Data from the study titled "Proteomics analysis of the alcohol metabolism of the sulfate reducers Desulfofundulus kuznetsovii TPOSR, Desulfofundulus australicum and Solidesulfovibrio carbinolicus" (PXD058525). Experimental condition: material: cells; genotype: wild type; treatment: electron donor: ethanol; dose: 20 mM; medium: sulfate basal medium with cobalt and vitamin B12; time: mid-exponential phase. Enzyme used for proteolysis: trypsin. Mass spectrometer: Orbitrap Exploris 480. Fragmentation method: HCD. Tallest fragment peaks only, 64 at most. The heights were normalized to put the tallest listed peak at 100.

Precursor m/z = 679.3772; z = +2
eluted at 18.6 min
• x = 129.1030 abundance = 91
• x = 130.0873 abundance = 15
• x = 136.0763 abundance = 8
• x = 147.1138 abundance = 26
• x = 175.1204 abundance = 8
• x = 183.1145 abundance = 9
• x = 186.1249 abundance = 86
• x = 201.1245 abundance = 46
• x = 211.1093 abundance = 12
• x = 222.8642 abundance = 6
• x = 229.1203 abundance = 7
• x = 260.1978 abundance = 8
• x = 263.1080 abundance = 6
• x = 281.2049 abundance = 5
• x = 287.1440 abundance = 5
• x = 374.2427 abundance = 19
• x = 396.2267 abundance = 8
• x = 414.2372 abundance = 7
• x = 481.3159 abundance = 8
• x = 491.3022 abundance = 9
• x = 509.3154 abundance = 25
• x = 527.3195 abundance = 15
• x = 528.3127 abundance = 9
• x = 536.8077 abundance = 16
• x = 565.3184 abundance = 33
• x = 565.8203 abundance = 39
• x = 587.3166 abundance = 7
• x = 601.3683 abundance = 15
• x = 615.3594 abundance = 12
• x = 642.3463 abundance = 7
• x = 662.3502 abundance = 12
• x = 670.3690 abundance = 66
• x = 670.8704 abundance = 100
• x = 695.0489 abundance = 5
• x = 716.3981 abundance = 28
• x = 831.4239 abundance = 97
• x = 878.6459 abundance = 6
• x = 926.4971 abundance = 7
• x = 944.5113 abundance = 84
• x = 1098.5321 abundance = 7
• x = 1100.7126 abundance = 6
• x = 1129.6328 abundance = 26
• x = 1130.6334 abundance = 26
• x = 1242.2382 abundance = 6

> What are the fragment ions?
y1-18	129.10
y1-17	130.09
y1	147.11
internal GK	186.12
a2	201.12
b2-18	211.11
b2	229.12
y2	260.20
y4	374.24
b4-18	396.23
b4	414.24
b5-18	509.32
b5	527.32
y10^2	536.81
y11^2	565.32
y11^2 isotope	565.82
y6	601.37
b6	642.35
p-18^2	670.37
p-17^2	670.87
y7	716.40
y8	831.42
y9-18	926.50
y9	944.51
y11	1129.63
y11 isotope	1130.63

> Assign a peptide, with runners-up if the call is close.
EVGKLN(+0.98)DNLGGIK - 0.99